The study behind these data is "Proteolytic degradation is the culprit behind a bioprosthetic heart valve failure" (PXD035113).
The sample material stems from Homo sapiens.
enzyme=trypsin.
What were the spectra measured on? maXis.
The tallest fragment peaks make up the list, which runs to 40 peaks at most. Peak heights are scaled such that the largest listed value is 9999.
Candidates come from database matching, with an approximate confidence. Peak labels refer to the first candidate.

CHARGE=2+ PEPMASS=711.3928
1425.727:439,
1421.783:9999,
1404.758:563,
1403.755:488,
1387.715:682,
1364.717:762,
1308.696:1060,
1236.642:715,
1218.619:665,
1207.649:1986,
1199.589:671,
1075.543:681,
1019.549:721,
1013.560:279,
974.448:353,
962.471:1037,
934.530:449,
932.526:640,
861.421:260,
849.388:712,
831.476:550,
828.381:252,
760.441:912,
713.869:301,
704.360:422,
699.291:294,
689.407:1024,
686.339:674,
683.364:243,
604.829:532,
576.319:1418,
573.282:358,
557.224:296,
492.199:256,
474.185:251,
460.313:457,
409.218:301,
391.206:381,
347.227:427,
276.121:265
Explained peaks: 347.23 -> y3 +LSK, 460.31 -> y4 +I, 1013.56 -> y8, 1207.65 -> y9 +H[Carbamidomethyl], 1308.70 -> y10 +T, 409.22 -> b3 +ITH[Carbamidomethyl], 849.39 -> b6 +YNY, 962.47 -> b7 +L, 1075.54 -> b8 +I, 391.21 -> b3-H2O, 1421.78 -> precursor
Proposed peptide: ITH[Carbamidomethyl]YNYLILSK [high, 90%]
Elemental formula: C67H104N16O18
Theoretical neutral mass: 1420.7715 Da
Precursor mass error: -0.3 ppm
Share of listed intensity explained: 53%
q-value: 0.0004